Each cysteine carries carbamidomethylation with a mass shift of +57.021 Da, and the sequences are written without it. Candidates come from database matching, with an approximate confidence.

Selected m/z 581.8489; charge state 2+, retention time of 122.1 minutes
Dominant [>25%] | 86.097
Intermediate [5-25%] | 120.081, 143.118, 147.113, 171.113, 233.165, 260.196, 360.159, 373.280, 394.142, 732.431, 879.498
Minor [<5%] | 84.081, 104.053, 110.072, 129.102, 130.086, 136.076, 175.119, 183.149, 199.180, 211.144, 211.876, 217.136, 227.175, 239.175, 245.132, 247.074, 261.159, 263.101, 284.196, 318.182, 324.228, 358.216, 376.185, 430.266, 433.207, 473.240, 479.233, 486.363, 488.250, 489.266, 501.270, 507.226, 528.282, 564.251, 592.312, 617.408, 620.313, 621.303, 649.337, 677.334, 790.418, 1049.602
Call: IGLFDMILLK
Chance of being right: 99%
Monoisotopic mass: 1161.6832 Da; Explained intensity: 89%; Bond coverage: 9 of 9; Observed mass: 1161.683 Da; Stretches of unproven order: none
Peak identities:
y1 +K 147.113
y2 +L 260.196
y3 +L 373.280
y4 +I 486.363
y5 +M 617.408
y6 +D 732.431
y7 +F 879.498
y9 +GL 1049.602
b2 +IG 171.113
b3 +L 284.196
b6 +FDM 677.334
b7 +I 790.418
y1-H2O 129.102
y1-NH3 130.086
b5-H2O 528.282
a2 143.118
a6 649.337
int(IL-CO) 199.180
int(MI-CO) 217.136
int(IL) 227.175
int(LF-CO) 233.165
int(MI) 245.132
int(DM) 247.074
int(LF) 261.159
int(FD) 263.101
int(GLF) 318.182
int(MIL) 358.216
int(DMI) 360.159
int(LFD) 376.185
int(FDM) 394.142
int(GLFD) 433.207
int(DMIL) 473.240
int(LFDM) 507.226
imm(K-NH3) 84.081
imm(L/I) 86.097
imm(M) 104.053
imm(F) 120.081

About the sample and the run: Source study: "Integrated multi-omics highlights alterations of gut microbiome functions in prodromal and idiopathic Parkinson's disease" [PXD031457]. The peptides come from proteins digested with trypsin. Run on Q Exactive HF.